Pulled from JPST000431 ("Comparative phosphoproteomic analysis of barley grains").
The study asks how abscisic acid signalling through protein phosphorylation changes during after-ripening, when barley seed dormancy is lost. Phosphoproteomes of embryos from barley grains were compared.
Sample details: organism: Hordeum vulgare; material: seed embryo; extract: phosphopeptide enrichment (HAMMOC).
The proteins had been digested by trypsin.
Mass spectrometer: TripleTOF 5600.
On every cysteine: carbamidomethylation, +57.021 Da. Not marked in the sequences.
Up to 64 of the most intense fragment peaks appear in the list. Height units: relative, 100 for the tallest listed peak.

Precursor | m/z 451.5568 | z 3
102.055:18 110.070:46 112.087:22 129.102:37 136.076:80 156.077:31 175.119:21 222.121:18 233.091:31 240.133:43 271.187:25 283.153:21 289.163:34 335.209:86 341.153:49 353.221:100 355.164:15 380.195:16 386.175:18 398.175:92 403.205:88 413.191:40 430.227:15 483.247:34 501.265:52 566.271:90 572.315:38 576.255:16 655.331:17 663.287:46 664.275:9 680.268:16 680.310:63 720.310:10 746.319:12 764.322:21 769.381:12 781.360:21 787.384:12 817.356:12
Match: KAETAATNYNNR, 99%
Chemical formula: C55H89N19O21
Calculated monoisotopic mass: 1351.6480 Da
Error: +0.4 ppm
Matched intensity: 49%
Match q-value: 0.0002
Observed mass: 1351.649 Da
Stretches of unproven order: K1-T4
Fragment ions: 102.06 -> imm E; 112.09 -> imm R-NH3; 136.08 -> imm Y; 175.12 -> y1; 289.16 -> y2; 386.18 -> y3-NH3; 403.21 -> y3; 430.23 -> b4; 483.25 -> b5-H2O; 501.27 -> b5; 566.27 -> y4; 572.32 -> b6; 655.33 -> b7-H2O; 663.29 -> y5-NH3; 680.31 -> y5; 764.32 -> y6-NH3; 769.38 -> b8-H2O; 781.36 -> y6; 787.38 -> b8